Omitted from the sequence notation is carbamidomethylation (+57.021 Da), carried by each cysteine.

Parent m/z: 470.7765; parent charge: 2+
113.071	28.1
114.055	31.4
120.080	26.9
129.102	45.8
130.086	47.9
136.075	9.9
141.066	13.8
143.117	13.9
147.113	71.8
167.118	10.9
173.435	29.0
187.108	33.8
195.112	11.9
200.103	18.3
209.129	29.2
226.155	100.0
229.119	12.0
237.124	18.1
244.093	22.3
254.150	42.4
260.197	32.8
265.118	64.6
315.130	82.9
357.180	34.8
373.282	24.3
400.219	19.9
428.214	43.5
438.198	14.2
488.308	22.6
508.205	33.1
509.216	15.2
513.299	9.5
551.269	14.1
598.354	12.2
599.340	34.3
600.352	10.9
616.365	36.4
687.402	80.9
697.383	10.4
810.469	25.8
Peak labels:
226.155,a2+
315.130,int AQD
687.402,y6+
147.113,y1+
130.086,y1-NH3+
129.102,y1-H2O+
428.214,int LAQD
254.150,b2+
616.365,y5+
599.340,y5-NH3+
260.197,y2+
113.071,a1+
373.282,y3+
488.308,y4+
244.093,int QD
200.103,int AQ
237.124,b2-NH3+
141.066,b1+
598.354,y5-H2O+
229.119,int DL
Sequences that fit:
- [+26.0157]-NLAQDLIK (0.80)
- anything else (0.20)
Measured neutral mass: 939.538 Da

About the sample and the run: Taxon: Fusobacterium nucleatum subsp. nucleatum ATCC 23726. Recorded for this sample: strain: ATCC 23726. Enzymatic digestion was performed using trypsin. Data were collected with HCD fragmentation on Orbitrap Fusion.